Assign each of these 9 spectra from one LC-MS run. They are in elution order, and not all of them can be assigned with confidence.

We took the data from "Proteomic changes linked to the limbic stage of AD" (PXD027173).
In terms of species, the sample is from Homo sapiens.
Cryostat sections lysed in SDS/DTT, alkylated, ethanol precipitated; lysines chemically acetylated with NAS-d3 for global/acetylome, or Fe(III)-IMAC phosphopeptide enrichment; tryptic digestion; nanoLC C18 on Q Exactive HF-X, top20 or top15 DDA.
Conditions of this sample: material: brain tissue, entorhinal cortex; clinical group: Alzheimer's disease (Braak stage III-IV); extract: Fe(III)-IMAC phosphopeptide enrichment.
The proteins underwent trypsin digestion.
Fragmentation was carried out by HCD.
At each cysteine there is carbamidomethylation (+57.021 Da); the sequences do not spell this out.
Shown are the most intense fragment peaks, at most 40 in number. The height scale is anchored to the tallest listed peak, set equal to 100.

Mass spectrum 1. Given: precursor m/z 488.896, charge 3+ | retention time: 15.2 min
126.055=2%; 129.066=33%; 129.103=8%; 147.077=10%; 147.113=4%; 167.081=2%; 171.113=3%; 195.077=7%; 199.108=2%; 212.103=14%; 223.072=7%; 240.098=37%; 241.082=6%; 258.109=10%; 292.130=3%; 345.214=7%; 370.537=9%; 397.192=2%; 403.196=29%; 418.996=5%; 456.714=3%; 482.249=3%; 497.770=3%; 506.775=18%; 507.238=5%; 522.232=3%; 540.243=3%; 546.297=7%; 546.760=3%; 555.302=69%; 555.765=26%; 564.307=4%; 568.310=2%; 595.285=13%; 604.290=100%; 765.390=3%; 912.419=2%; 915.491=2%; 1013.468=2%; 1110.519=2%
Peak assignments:
  129.10 y1-H2O
  147.11 y1
  171.11 internal PT-CO
  199.11 internal PT
  240.10 b2-H2O
  241.08 b2-NH3
  258.11 b2
  345.21 y3
  403.20 y11(3+)
  456.71 y8(2+)
  506.78 y10-H3PO4(2+)
  507.24 y9(2+)
  546.76 y10-H2O(2+)
  555.30 y11-H3PO4(2+)
  555.77 y10(2+)
  568.31 internal PPTSGK
  595.29 y11-H2O(2+)
  604.29 y11(2+)
  912.42 y8
  915.49 y9-H3PO4
  1013.47 y9
  1110.52 y10
Proposed sequence: EQPPTSGKQS[Phospho]PTK, high, 90% / EQPPTS[Phospho]GKQSPTK, very low, 5%
Modifications: phosphorylation on S10 | Molecular formula: C58H98N17O25P | Calculated monoisotopic mass: 1463.6657 Da | Residues the ladder does not order: E1-Q2, S6-S10, P11-T12

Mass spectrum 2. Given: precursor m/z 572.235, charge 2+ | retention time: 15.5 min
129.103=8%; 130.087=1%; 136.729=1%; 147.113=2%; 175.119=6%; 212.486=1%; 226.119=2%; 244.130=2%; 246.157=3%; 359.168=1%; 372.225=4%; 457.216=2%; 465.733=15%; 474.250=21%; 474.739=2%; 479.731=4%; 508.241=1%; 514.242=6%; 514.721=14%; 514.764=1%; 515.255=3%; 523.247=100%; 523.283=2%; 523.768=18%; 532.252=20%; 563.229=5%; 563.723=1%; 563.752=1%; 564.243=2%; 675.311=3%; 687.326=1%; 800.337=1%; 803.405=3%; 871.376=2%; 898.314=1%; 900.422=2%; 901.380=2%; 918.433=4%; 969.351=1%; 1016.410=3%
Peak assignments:
  175.12 y1
  246.16 y2
  359.17 b3
  465.73 y9-H3PO4(2+)
  474.25 y4
  514.72 y9(2+)
  523.25 p-H3PO4(2+)
  563.23 p-H2O(2+)
  563.72 p-NH3(2+)
  687.33 y7-H3PO4
  800.34 b8-H3PO4
  871.38 b9-H3PO4
  898.31 b8
  969.35 b9
Proposed sequence: DSRSGS[Phospho]PMAR, moderate, 75% / DSRS[Phospho]GSPMAR, very low, 20%

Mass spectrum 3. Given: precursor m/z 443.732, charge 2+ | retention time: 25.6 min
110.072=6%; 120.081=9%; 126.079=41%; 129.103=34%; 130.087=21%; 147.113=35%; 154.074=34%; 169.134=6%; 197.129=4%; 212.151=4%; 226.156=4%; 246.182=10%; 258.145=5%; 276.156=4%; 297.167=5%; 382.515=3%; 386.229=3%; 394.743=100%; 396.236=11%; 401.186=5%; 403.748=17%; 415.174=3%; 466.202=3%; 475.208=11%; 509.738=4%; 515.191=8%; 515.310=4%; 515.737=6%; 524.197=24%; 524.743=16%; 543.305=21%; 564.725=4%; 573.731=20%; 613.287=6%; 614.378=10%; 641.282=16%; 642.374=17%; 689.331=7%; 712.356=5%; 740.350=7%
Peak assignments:
  120.08 immonium F
  129.10 y1-H2O
  130.09 y1-NH3
  147.11 y1
  246.18 y2
  297.17 b3-H3PO4
  394.74 p-H3PO4(2+)
  396.24 b4-H3PO4
  543.31 b5-H3PO4
  613.29 a5
  641.28 b5
  642.37 b6-H3PO4
  712.36 y6-H2O
  740.35 b6
Proposed sequence: RAS[Phospho]VFVK, very high, 99%
Modifications: phosphorylation on S3 | Molecular formula: C37H64N11O12P | Calculated monoisotopic mass: 885.4474 Da | Residues the ladder does not order: R1-F5

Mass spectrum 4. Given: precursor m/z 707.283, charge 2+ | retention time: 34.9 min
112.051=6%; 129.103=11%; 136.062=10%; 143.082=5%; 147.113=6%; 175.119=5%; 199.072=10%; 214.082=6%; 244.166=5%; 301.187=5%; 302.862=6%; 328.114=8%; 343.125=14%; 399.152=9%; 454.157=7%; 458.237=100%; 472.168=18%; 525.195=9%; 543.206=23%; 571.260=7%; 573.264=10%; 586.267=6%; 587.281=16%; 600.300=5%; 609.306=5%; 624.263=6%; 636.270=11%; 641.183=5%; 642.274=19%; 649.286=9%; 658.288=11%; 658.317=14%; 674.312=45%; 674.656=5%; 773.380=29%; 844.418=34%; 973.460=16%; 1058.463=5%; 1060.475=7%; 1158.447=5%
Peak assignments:
  175.12 y1
  214.08 b3-H3PO4
  343.13 b4-H3PO4
  399.15 internal DPGE
  458.24 y4
  472.17 b5-H3PO4
  543.21 b6-H3PO4
  573.26 y5
  586.27 y11-H3PO4(2+)
  641.18 b6
  642.27 b7-H3PO4
  658.29 p-H3PO4(2+)
  674.31 y6
  773.38 y7
  844.42 y8
  973.46 y9
Proposed sequence: SGS[Phospho]EEAVTDPGER, high, 90% / S[Phospho]GSEEAVTDPGER, very low, 10%
Modifications: phosphorylation on S3 | Molecular formula: C52H85N16O28P | Calculated monoisotopic mass: 1412.5457 Da | Residues the ladder does not order: S1-E4, P10-E12

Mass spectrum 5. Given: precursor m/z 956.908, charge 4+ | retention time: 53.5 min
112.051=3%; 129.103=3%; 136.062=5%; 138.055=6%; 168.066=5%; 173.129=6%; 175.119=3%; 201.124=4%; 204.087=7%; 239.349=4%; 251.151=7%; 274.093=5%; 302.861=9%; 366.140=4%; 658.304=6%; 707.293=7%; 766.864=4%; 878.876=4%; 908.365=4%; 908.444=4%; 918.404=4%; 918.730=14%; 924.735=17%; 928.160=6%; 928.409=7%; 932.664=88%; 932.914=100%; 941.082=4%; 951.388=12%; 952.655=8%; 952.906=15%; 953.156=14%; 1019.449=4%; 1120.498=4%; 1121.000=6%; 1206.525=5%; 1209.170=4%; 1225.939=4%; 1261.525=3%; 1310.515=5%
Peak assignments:
  173.13 a2
  175.12 y1
  201.12 b2
  658.30 y12-H3PO4(2+)
  707.29 y12(2+)
  878.88 y17-H3PO4(2+)
  952.66 p-NH3(4+)
  952.91 p-NH3(4+) 13C
  953.16 p-NH3(4+) 13C2
  1120.50 b22(2+)
  1121.00 b22(2+) 13C
  1206.53 b24(2+)
Proposed sequence: SLDGAEFSRPASVSENHDAGPDGDKRDEDGES[Phospho]GGQR, low, 60%

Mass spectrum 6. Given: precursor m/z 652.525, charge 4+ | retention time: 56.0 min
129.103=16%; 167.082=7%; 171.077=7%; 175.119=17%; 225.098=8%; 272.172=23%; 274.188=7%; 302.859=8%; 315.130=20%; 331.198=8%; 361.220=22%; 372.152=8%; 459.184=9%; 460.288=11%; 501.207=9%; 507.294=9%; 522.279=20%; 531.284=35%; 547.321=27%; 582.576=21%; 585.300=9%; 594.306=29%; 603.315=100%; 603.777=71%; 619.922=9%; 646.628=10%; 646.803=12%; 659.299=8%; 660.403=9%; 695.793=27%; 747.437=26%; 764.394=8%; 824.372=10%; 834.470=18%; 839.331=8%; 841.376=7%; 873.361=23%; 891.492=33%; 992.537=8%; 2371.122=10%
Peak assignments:
  175.12 y1
  272.17 y2
  507.29 b6-H3PO4
  582.58 y14(3+)
  646.80 y11-H3PO4(2+)
  695.79 y11(2+)
  764.39 b8-H3PO4
  824.37 y14-H3PO4(2+)
  873.36 y14(2+)
Proposed sequence: GGS[Phospho]PIIQEPEEPSEHREESS[Phospho]PR, low, 40% / GGS[Phospho]PIIQEPEEPSEHREES[Phospho]SPR, very low, 10% / GGS[Phospho]PIIQEPEEPS[Phospho]EHREESSPR, very low, 5%

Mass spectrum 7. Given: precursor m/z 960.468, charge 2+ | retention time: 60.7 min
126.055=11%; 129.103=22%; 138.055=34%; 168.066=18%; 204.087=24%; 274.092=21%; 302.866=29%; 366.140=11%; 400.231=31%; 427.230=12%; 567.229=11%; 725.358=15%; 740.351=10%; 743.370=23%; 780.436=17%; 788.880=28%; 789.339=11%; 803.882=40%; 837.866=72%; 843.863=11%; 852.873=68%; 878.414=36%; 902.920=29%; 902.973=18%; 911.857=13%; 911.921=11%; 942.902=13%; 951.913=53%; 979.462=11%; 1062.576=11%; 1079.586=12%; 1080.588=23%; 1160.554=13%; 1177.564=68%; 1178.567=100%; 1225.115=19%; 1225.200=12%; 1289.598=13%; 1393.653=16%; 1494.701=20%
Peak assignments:
  400.23 y3
  427.23 b5
  567.23 y4
  725.36 b8-H2O
  743.37 b8
  780.44 y7-H3PO4
  878.41 y7
  979.46 y8
  1079.59 y10-H3PO4
  1177.56 y10
Proposed sequence: LAGGQTSQPTTPLTS[Phospho]PQR, high, 90%
Modifications: phosphorylation on S15 | Molecular formula: C77H131N24O31P | Calculated monoisotopic mass: 1918.9150 Da | Residues the ladder does not order: L1-Q5, T6-Q8, P9-T10, P12-T14, P16-R18

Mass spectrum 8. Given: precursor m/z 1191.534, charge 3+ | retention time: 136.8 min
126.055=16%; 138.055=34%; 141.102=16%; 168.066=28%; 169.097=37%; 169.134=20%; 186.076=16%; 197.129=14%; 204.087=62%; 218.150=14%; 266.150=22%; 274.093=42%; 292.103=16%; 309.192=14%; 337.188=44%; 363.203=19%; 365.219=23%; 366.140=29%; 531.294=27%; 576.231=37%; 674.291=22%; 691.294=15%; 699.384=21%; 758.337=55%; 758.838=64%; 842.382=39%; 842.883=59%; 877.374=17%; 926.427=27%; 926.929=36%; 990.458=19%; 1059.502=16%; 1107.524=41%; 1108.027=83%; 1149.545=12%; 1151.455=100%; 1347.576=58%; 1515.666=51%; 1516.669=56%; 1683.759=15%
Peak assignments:
  218.15 y2
  266.15 internal PPA
  337.19 internal PAPA
  363.20 internal PPPA
  365.22 internal PAPV
  531.29 internal PPPAPA
  576.23 y10(2+)
  674.29 y12(2+)
  691.29 b6
  758.34 y14(2+)
  758.84 y14(2+) 13C
  842.38 y16(2+)
  842.88 y16(2+) 13C
  877.37 b7
  926.43 y18(2+)
  926.93 y18(2+) 13C
  990.46 b8
  1107.52 y22(2+)
  1108.03 y22(2+) 13C
  1151.46 y10
  1347.58 y12
  1515.67 y14
  1516.67 y14 13C
  1683.76 y16
Proposed sequence: AEDLDFWLSTT[Phospho]PPPAPAPAPAPVPSTDECEDAK, low, 60% / AEDLDFWLS[Phospho]TTPPPAPAPAPAPVPSTDECEDAK, very low, 20% / AEDLDFWLST[Phospho]TPPPAPAPAPAPVPSTDECEDAK, very low, 10%

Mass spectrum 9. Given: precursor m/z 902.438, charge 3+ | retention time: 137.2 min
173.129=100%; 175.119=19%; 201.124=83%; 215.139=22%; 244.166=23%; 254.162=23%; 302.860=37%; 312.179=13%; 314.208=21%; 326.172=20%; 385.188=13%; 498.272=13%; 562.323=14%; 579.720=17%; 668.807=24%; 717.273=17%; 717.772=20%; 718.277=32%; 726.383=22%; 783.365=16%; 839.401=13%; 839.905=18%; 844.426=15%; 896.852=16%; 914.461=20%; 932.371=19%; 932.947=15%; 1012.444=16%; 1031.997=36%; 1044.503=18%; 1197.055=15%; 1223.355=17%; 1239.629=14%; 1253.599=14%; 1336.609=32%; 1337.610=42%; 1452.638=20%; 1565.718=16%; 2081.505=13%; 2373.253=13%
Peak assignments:
  173.13 a2
  175.12 y1
  201.12 b2
  312.18 y2
  314.21 b3
  326.17 internal IDP
  385.19 internal PTW
  498.27 internal PTWI
  668.81 y11(2+)
  726.38 internal PTWIID
  839.40 y14(2+)
  839.91 y14(2+) 13C
  1336.61 y11
  1337.61 y11 13C
Proposed sequence: SILTDNPTWIIDPIDGTT[Phospho]NFVHR, low, 45% / SILTDNPTWIIDPIDGT[Phospho]TNFVHR, low, 45%